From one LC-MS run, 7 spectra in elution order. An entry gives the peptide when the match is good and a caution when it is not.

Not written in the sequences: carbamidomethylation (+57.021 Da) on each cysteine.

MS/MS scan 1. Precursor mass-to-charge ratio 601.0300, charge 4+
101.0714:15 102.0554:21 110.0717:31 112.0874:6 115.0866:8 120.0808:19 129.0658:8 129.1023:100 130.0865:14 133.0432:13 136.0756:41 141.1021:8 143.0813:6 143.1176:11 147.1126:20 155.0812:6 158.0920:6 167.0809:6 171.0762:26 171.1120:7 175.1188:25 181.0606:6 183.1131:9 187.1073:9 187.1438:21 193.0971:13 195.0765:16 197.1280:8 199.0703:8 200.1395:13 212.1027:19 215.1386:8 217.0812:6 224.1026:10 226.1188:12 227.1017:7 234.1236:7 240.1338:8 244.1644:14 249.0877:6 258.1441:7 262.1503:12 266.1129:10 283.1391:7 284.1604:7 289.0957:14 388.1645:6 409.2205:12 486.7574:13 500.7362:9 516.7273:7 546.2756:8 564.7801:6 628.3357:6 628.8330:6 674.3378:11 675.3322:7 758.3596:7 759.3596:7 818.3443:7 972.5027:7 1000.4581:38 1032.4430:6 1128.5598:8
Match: NPACSGANICQVKPNDQHFSR via the M+1 peak
Assignment confidence: very likely, 90%
Annotated peaks:
- 101.0714: imm Q
- 110.0717: imm H
- 112.0874: imm R-NH3
- 120.0808: imm F
- 133.0432: imm C(cam)
- 158.0920: y1-NH3
- 175.1188: y1
- 195.0765: b2-NH3
- 212.1027: b2
- 262.1503: y2
- 266.1129: b3-NH3
- 283.1391: b3
- 388.1645: NIC internal
- 409.2205: y3
- 500.7362: y8++
- 546.2756: y4
- 564.7801: y9++
- 674.3378: y5
- 758.3596: y12++
- 1000.4581: y8
- 1128.5598: y9

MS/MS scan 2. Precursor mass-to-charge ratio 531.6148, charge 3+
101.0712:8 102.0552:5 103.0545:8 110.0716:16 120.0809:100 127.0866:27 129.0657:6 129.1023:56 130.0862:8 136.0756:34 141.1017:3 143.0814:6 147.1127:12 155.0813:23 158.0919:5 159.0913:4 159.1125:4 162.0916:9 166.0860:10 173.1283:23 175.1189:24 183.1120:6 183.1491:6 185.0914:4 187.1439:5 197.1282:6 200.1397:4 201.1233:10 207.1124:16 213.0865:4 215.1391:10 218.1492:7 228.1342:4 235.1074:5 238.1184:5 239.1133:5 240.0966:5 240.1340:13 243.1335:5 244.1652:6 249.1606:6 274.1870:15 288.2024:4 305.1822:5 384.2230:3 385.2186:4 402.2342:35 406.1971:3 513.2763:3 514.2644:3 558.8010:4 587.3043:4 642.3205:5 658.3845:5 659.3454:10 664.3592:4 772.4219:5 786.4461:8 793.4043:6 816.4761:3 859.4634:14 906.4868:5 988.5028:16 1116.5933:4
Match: FSLEKESLQQEVR
Assignment confidence: near certain, 99%
Annotated peaks:
- 101.0712: imm Q
- 102.0552: imm E
- 120.0809: imm F
- 158.0919: y1-NH3
- 175.1189: y1
- 207.1124: a2
- 235.1074: b2
- 274.1870: y2
- 385.2186: y3-H2O
- 513.2763: y4-H2O
- 514.2644: y4-NH3
- 558.8010: y9++
- 642.3205: y5-NH3
- 659.3454: y5
- 772.4219: y6
- 859.4634: y7
- 988.5028: y8
- 1116.5933: y9

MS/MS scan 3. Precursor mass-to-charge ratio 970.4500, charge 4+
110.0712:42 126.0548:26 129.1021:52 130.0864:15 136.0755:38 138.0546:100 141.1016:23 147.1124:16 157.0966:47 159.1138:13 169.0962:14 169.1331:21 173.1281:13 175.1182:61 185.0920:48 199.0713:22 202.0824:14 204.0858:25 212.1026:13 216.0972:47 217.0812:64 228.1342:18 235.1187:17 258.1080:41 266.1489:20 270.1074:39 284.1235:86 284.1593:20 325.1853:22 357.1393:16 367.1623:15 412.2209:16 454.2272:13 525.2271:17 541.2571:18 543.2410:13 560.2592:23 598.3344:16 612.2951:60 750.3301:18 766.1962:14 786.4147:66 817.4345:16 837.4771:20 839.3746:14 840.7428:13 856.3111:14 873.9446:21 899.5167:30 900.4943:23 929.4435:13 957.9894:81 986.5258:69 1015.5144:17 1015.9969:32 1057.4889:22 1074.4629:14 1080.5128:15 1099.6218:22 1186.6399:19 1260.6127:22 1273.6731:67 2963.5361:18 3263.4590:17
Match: SPVQEASSATDTDTNSQEDPADTASVSSLSLSTGHTKR via the M+1 peak
Assignment confidence: likely, 65%
Other contenders: SPVQEASSATDTDTN(deam)SQEDPADTASVSSLSLSTGHTKR (long shot, 15%); SPVQEASSATDTDTNSQ(deam)EDPADTASVSSLSLSTGHTKR (long shot, 10%)
Annotated peaks (first sequence):
- 110.0712: imm H
- 141.1016: PA-CO internal
- 157.0966: a2
- 169.0962: PA internal
- 175.1182: y1
- 185.0920: b2
- 199.0713: TD-H2O internal
- 202.0824: NS internal
- 216.0972: TN internal
- 217.0812: TD internal
- 228.1342: VQ internal
- 258.1080: QE internal
- 266.1489: b3-H2O
- 284.1235: DPA internal
- 284.1593: b3
- 325.1853: PVQ internal
- 412.2209: b4
- 454.2272: PVQE internal
- 541.2571: b5
- 543.2410: PADTAS internal
- 598.3344: y5
- 612.2951: b6
- 786.4147: y7
- 839.3746: b9-H2O
- 873.9446: y17++
- 899.5167: y8
- 957.9894: y19++
- 986.5258: y9
- 1015.5144: y20++
- 1099.6218: y10
- 1186.6399: y11
- 1273.6731: y12
- 3263.4590: b33-NH3

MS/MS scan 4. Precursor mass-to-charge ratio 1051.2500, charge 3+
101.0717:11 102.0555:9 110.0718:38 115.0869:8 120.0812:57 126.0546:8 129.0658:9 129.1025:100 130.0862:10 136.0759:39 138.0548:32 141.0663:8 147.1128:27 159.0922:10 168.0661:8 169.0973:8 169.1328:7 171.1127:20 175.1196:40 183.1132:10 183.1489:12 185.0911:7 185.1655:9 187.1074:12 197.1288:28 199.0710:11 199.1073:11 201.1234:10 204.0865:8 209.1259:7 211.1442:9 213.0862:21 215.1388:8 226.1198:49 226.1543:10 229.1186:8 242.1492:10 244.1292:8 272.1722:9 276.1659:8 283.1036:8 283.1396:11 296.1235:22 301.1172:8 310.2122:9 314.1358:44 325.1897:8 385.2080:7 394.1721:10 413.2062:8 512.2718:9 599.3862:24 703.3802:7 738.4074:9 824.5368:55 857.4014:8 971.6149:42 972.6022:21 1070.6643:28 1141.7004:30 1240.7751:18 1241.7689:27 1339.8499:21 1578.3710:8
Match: EGNKPVLFQGNTNPTDVVVAVFPKPLITR via the M+1 peak
Assignment confidence: very likely, 85%
Annotated peaks:
- 101.0717: imm Q
- 102.0555: a1
- 120.0812: imm F
- 175.1196: y1
- 276.1659: y2
- 283.1036: b3-H2O
- 296.1235: PTD-H2O internal
- 301.1172: b3
- 310.2122: PVL internal
- 314.1358: PTD internal
- 512.2718: PTDVV internal
- 599.3862: y5
- 738.4074: b7
- 824.5368: y7
- 971.6149: y8
- 1070.6643: y9
- 1141.7004: y10
- 1240.7751: y11
- 1241.7689: y11 iso1
- 1339.8499: y12

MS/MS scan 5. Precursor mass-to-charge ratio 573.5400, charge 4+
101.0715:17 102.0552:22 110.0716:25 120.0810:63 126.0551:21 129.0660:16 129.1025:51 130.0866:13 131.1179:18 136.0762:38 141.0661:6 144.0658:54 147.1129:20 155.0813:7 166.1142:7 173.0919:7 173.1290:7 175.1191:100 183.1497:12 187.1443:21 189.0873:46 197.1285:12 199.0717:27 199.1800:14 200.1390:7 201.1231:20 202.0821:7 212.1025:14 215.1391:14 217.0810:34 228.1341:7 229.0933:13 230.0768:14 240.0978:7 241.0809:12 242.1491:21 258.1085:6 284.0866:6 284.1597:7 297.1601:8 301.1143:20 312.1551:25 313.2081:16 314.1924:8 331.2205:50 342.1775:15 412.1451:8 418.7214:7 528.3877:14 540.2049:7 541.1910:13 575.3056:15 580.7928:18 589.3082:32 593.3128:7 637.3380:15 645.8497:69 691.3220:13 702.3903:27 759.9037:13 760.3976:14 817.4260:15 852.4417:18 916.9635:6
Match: DTLQEANDILNNLKDFDRR via the M+1 peak
Assignment confidence: very likely, 85%
Other contenders: DTLQ(deam)EANDILNNLKDFDRR (long shot, 5%)
Annotated peaks (first sequence):
- 101.0715: imm Q
- 102.0552: imm E
- 120.0810: imm F
- 166.1142: y2++
- 175.1191: y1
- 187.1443: TL-CO internal
- 189.0873: a2
- 197.1285: TL-H2O internal
- 199.0717: b2-H2O
- 200.1390: LN-CO internal
- 202.0821: ND-CO internal
- 215.1391: TL internal
- 217.0810: b2
- 228.1341: LN internal
- 229.0933: NN internal
- 230.0768: ND internal
- 240.0978: QE-H2O internal
- 242.1491: LQ internal
- 258.1085: QE internal
- 297.1601: y4++
- 301.1143: AND internal
- 312.1551: b3-H2O
- 313.2081: y2-H2O
- 314.1924: y2-NH3
- 331.2205: y2
- 342.1775: LNN internal
- 418.7214: y6++
- 575.3056: y4-H2O
- 580.7928: y9-NH3++
- 589.3082: y9++
- 593.3128: y4
- 637.3380: y10-NH3++
- 645.8497: y10++
- 691.3220: y5-NH3
- 702.3903: y11++
- 759.9037: y12++
- 852.4417: y14++
- 916.9635: y15++

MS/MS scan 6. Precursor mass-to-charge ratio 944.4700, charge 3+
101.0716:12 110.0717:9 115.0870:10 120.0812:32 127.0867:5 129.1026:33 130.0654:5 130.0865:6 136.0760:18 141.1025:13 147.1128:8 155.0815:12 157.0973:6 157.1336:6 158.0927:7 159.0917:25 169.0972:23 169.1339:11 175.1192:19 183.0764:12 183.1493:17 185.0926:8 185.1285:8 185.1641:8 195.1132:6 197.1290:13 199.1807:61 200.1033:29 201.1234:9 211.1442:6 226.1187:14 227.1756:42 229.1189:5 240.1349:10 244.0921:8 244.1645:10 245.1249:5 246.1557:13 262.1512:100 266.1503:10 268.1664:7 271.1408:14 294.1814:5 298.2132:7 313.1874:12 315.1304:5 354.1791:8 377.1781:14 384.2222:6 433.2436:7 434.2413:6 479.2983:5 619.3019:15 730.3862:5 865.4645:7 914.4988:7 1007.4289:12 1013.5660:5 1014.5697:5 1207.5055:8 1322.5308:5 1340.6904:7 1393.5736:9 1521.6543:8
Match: ILAQATSDLVNAIKADAEGESDLEN(deam)SR
Assignment confidence: very likely, 90%
Annotated peaks:
- 101.0716: imm Q
- 158.0927: y1-NH3
- 175.1192: y1
- 199.1807: a2
- 227.1756: b2
- 245.1249: y2-NH3
- 262.1512: y2
- 271.1408: AQA internal
- 298.2132: b3
- 313.1874: LAQ internal
- 377.1781: y3
- 384.2222: LAQA internal
- 479.2983: b5-H2O
- 619.3019: y5
- 1007.4289: y9
- 1207.5055: y11
- 1322.5308: y12
- 1393.5736: y13
- 1521.6543: y14

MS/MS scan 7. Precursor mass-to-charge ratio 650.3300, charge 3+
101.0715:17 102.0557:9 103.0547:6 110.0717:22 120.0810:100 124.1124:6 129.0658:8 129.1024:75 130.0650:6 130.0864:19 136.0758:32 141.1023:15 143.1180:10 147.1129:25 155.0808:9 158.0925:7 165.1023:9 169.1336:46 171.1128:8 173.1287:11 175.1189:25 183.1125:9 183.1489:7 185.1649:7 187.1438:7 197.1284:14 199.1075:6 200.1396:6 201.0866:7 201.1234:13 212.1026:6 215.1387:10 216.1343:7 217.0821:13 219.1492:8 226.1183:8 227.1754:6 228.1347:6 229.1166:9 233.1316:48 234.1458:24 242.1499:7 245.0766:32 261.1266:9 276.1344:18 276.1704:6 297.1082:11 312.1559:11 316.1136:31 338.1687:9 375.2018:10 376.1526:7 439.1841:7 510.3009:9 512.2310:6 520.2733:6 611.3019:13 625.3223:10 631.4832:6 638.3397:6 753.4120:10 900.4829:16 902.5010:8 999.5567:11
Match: M(ox)LDEAVFQVFKDYISK
Assignment confidence: near certain, 99%
Annotated peaks:
- 101.0715: imm Q
- 102.0557: imm E
- 120.0810: imm F
- 129.1024: y1-H2O
- 130.0864: y1-NH3
- 136.0758: imm Y
- 147.1129: y1
- 197.1284: b2-CH4SO
- 216.1343: y2-H2O
- 233.1316: a2
- 234.1458: y2
- 261.1266: b2
- 312.1559: b3-CH4SO
- 316.1136: DEA internal
- 375.2018: VFQ internal
- 376.1526: b3
- 510.3009: y4
- 520.2733: KDYI internal
- 611.3019: b6-CH4SO
- 625.3223: y5
- 753.4120: y6
- 900.4829: y7
- 999.5567: y8

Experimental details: Material from Homo sapiens was analysed. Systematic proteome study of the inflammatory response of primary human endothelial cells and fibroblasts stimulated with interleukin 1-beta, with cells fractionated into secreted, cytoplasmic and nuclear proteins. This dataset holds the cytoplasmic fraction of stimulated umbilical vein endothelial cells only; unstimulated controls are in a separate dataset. Cells stimulated with interleukin 1-beta, fractionated into cytoplasmic fraction; proteins digested for bottom-up data-dependent LC-MS/MS on a Q Exactive Orbitrap; MaxQuant label-free quantification. The proteins had been digested by trypsin. Ion dissociation was performed by HCD.